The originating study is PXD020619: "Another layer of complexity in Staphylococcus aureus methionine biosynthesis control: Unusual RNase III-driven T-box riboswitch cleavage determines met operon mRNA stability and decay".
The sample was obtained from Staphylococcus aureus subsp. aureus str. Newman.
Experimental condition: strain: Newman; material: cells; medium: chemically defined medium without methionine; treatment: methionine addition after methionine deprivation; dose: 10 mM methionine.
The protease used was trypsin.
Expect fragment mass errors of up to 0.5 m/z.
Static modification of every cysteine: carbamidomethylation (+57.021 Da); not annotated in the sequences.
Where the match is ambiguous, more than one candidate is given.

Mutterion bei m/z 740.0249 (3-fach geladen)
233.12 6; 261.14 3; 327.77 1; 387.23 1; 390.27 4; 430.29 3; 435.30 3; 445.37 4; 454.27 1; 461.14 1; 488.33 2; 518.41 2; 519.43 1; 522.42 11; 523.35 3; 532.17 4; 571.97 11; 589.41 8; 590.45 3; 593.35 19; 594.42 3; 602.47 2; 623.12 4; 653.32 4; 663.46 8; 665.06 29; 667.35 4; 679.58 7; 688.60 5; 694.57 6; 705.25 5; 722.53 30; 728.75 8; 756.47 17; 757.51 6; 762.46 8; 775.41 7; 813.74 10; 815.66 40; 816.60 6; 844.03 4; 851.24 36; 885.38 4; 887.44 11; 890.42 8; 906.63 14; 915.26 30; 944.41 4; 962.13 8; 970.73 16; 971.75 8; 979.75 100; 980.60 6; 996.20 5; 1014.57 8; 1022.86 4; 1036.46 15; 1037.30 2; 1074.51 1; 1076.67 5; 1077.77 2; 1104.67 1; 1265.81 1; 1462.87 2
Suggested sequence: FLEQAWDWKEEYASFIR [0.99]
PTMs: none
Elemental formula: C106H144N24O29
Explained intensity: 72%
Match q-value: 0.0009
From protein: Valine--tRNA ligase (valS, A6QHJ8)
Residues: 111-127
Protein's organism: Staphylococcus aureus
Order taken from the database: F15-R17
Fragment assignments: {"y3": 435.30, "y4": 522.42, "y5": 593.35, "y6": 756.47, "y7": 885.38, "y8": 1014.57, "y9^2+": 571.97, "y10^2+": 665.06, "y11^2+": 722.53, "y12^2+": 815.66, "y13^2+": 851.24, "y14^2+": 915.26, "y15^2+": 979.75, "y16^2+": 1036.46, "b2": 261.14, "b3": 390.27, "b4": 518.41, "b5": 589.41, "b6": 775.41, "b7": 890.42, "b8": 1076.67, "b10^2+": 667.35, "b12^2+": 813.74, "y15-H2O^2+": 970.73, "y4 13C": 523.35, "b5 13C": 590.45, "y5 13C": 594.42, "b8 13C": 1077.77}